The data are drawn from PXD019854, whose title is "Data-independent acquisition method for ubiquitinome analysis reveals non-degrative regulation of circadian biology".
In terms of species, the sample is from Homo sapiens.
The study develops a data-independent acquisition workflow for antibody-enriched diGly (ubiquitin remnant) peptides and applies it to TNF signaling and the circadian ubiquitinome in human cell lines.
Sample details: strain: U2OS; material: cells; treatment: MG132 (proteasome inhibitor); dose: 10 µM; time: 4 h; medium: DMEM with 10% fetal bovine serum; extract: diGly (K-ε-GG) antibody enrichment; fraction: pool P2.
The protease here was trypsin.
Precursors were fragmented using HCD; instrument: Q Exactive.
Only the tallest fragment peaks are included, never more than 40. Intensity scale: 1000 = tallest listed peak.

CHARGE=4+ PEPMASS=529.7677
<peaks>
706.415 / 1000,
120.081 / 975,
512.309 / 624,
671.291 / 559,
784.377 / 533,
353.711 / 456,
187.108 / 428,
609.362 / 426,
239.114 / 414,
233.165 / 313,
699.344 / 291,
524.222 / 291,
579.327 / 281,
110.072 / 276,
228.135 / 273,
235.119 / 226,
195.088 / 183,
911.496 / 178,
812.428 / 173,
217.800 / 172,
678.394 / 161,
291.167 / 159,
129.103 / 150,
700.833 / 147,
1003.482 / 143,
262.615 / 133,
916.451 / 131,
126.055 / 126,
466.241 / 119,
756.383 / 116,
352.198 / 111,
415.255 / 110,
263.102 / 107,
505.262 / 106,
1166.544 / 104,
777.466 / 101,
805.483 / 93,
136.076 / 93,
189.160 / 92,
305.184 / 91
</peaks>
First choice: IFDVQLPHYSPSDEK[GG]AR - 0.90
PTMs: a diglycine remnant of ubiquitin on K15 | Calculated mass: 2115.0385 Da | Intensity explained: 21% | Protein's organism: Homo sapiens | Neutral mass: 2115.042 Da | Residues the ladder does not order: I1-L6, P7-H8, P11-R17
Peak labels:
- y7+, 916.451
- y8+, 1003.482
- y9+, 1166.544
- y11++, 700.833
- a2+, 233.165
- imm(H), 110.072
- imm(F), 120.081
- imm(Y), 136.076